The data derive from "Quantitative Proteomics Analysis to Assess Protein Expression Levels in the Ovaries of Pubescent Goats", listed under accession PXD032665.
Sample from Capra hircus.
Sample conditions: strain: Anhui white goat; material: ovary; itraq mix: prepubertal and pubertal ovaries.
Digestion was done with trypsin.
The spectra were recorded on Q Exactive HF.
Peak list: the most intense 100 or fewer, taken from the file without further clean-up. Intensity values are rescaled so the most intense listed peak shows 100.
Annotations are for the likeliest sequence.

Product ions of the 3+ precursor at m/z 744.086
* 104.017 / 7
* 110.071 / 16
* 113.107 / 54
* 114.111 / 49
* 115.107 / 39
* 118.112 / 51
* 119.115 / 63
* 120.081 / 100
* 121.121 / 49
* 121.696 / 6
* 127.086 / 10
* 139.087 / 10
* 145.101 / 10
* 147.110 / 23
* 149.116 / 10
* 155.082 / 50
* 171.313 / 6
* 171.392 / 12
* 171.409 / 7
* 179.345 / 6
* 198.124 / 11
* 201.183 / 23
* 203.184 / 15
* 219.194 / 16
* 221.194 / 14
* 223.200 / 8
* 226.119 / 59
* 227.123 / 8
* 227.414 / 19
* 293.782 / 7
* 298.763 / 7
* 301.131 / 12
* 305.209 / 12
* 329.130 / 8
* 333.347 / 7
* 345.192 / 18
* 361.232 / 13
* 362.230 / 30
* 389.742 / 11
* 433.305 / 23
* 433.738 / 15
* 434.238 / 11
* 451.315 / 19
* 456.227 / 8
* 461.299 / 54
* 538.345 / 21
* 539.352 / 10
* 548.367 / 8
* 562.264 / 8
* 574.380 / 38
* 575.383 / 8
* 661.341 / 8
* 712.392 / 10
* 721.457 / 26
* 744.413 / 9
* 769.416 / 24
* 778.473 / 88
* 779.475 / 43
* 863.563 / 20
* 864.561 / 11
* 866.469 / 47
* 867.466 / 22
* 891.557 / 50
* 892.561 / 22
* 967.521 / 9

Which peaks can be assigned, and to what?
451.315 y1, 538.345 y2, 712.392 y3, 769.416 y4, 866.469 y5, 433.738 y5++, 967.521 y6, 362.230 b1, 461.299 b2, 574.380 b3, 721.457 b4, 778.473 b5, 891.557 b6, 661.341 y10-H2O++, 433.305 a2, 863.563 a6, 127.086 int PG-CO, 155.082 int PG, 226.119 int PGA, 305.209 cleaved tag, 113.107 reporter ion, 114.111 reporter ion, 115.107 reporter ion, 118.112 reporter ion, 119.115 reporter ion, 121.121 reporter ion, 227.123 int PGA isotope, 434.238 y5++ isotope, 539.352 y2 isotope, 575.383 b3 isotope, 779.475 b5 isotope, 864.561 a6 isotope, 867.466 y5 isotope, 892.561 b6 isotope

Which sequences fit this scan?
(+304.21)-GVLFGLPGAFTPGC(+71.04)SK(+304.21), 0.90

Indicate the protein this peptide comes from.
Peroxiredoxin-5, mitochondrial (A0A8C2PGQ9), residues 92 to 107 (other genes whose proteins hold it: 5).

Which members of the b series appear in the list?
b1, b2, b3, b4, b5 and b6.

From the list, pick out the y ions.
y1, y2, y3, y4, y5 and y6.